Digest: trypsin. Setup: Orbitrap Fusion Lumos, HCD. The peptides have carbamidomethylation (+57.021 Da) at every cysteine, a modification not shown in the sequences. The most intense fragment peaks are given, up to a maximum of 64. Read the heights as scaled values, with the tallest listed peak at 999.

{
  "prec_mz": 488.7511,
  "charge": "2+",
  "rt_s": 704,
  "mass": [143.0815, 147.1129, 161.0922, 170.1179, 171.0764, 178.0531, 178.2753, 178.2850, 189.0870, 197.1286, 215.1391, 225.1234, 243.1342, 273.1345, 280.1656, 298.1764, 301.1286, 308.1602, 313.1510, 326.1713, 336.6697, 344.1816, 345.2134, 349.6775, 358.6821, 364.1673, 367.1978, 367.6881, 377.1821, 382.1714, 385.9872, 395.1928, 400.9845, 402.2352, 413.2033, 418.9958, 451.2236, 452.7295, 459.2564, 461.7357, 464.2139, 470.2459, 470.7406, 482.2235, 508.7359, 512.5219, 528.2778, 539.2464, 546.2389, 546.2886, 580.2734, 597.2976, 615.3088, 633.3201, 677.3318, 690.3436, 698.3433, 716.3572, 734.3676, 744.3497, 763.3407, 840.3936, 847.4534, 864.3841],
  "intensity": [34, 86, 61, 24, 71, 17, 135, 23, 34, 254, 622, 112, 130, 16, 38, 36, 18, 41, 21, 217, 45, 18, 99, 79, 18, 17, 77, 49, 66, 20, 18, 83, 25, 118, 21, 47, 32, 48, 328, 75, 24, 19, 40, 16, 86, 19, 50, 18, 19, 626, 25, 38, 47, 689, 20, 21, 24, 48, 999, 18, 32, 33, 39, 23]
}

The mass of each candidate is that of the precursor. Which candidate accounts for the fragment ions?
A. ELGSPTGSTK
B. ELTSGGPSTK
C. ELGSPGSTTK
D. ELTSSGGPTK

ELTSSGGPTK, listed as D.

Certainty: high, 99%
Peak annotations: 147.1129 y1, 161.0922 int(TS-CO), 171.0764 int(TS-H2O), 189.0870 int(TS), 215.1391 a2, 225.1234 b2-H2O, 243.1342 b2, 308.1602 y7-H2O^2+, 313.1510 int(GGPT), 326.1713 b3-H2O, 344.1816 b3, 345.2134 y3, 358.6821 y8-H2O^2+, 367.6881 y8^2+, 402.2352 y4, 413.2033 b4-H2O, 459.2564 y5, 528.2778 y6-H2O, 546.2886 y6, 615.3088 y7-H2O, 633.3201 y7, 716.3572 y8-H2O, 734.3676 y8, 847.4534 y9